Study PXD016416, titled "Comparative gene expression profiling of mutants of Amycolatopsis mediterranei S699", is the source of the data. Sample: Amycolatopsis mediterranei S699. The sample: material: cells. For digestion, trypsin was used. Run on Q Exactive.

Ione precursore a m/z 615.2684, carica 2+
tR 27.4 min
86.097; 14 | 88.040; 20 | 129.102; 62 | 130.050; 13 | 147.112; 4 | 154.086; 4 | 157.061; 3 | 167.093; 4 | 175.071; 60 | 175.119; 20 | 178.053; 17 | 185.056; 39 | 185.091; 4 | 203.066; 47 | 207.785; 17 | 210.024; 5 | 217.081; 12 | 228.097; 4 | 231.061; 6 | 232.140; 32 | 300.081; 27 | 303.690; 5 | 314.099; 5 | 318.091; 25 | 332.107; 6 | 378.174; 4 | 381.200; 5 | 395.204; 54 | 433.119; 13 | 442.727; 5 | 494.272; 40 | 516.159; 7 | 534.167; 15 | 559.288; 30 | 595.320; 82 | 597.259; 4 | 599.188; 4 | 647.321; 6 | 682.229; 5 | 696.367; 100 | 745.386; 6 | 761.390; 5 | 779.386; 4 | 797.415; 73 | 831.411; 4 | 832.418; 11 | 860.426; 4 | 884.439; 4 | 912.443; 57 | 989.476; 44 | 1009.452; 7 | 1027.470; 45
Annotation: 175.119 y1 +R | 232.140 y2 +G | 395.204 y3 +Y | 494.272 y4 +V | 595.320 y5 +T | 696.367 y6 +T | 797.415 y7 +T | 912.443 y8 +D | 1027.470 y9 +D | 203.066 b2 +DS | 318.091 b3 +D | 433.119 b4 +D | 534.167 b5 +T | 378.174 y3-NH3 | 1009.452 y9-H2O | 185.056 b2-H2O | 300.081 b3-H2O | 516.159 b5-H2O | 88.040 a1 | 175.071 a2 | 217.081 int(DT) | 231.061 int(DD) | 314.099 int(DDT-H2O) | 332.107 int(DDT)
Best candidate: DSDDTTTVYGR
Match probability: 99%
Chemical formula: C49H76N14O23 | Calculated mass: 1228.5208 Da | Share of listed intensity explained: 73% | Cleavages seen: 9 of 10 | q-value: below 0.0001 | From protein: Magnesium chelatase subunit ChlI (RAM_25115, A0A9R0NZH4) | Position in protein: 455-465 | Species: Amycolatopsis mediterranei | Measured neutral mass: 1228.522 Da | Residues whose order the peaks leave open: D1-S2